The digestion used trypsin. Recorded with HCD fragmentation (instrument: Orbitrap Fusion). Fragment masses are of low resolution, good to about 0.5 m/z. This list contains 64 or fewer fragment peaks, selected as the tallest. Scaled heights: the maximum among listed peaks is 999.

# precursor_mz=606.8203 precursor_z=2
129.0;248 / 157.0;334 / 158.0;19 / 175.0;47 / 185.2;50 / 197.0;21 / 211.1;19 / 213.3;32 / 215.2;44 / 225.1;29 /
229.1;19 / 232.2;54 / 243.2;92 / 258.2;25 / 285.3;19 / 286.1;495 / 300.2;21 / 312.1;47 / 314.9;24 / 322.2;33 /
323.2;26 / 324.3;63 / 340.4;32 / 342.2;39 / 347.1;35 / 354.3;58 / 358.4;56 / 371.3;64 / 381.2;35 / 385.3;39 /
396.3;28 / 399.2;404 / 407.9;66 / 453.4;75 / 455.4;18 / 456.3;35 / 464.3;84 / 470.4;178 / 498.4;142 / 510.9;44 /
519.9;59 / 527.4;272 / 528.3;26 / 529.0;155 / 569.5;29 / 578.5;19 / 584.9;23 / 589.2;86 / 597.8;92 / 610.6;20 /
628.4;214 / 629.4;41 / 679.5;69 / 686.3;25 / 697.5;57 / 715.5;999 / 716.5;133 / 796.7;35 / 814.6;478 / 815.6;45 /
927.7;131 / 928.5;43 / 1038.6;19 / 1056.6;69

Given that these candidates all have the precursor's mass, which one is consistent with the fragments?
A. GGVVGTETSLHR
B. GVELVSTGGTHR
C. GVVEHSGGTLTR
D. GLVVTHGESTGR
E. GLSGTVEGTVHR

Choice B (GVELVSTGGTHR).

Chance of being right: 99%
Labelled peaks: y2 at 312.1; y5 at 527.4; y6 at 628.4; y6^2+ at 314.9; y7 at 715.5; y7^2+ at 358.4; y8 at 814.6; y8^2+ at 407.9; y9 at 927.7; y9^2+ at 464.3; y10 at 1056.6; y10^2+ at 529.0; b2 at 157.0; b3 at 286.1; b4 at 399.2; b5 at 498.4; b7 at 686.3; y3-NH3 at 396.3; y4-NH3 at 453.4; y7-H2O at 697.5; b4-H2O at 381.2; a2 at 129.0; a3 at 258.2; a4 at 371.3; y4 or a5 at 470.4; precursor-H2O^2+ at 597.8; y5 isotope at 528.3; y6 isotope at 629.4; y7 isotope at 716.5; y8 isotope at 815.6; y9 isotope at 928.5